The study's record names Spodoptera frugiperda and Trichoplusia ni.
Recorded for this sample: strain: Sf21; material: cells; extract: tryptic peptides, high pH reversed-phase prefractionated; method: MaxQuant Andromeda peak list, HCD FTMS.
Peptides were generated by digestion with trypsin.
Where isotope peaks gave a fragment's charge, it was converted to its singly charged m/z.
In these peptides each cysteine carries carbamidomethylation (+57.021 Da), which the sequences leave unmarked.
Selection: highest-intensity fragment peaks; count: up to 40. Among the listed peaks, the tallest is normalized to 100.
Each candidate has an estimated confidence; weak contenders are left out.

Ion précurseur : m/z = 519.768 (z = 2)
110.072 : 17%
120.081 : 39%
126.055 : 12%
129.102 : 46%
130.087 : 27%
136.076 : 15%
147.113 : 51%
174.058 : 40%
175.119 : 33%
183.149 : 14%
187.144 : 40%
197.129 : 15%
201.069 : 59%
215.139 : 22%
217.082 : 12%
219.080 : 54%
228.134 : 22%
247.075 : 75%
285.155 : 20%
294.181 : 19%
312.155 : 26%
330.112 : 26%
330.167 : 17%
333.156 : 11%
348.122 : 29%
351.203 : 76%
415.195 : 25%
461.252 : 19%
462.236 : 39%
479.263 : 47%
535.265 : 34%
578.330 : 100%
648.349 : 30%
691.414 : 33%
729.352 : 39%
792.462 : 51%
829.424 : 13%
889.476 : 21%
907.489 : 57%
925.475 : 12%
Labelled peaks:
578.330	y5
351.203	y3
247.075	b2
907.489	y8
219.080	a2
792.462	y7
147.113	y1
479.263	y4
129.102	y1-H2O
187.144	int. TI-CO
462.236	y4-NH3
120.081	imm(F)
691.414	y6
348.122	b3
130.087	y1-NH3
312.155	int. DTI-H2O
330.112	b3-H2O
215.139	int. TI
228.134	int. VQ
889.476	y8-H2O
285.155	int. VQG
294.181	y2
461.252	y4-H2O
330.167	int. DTI
197.129	int. TI-H2O
217.082	int. DT
333.156	int. QGF
Proposed peptide: MDTIVQGFK (99%)
Molecular formula: C46H75N11O14S
Calculated monoisotopic mass: 1037.5216 Da
Precursor neutral mass: 1037.521 Da
Residues whose order the peaks leave open: none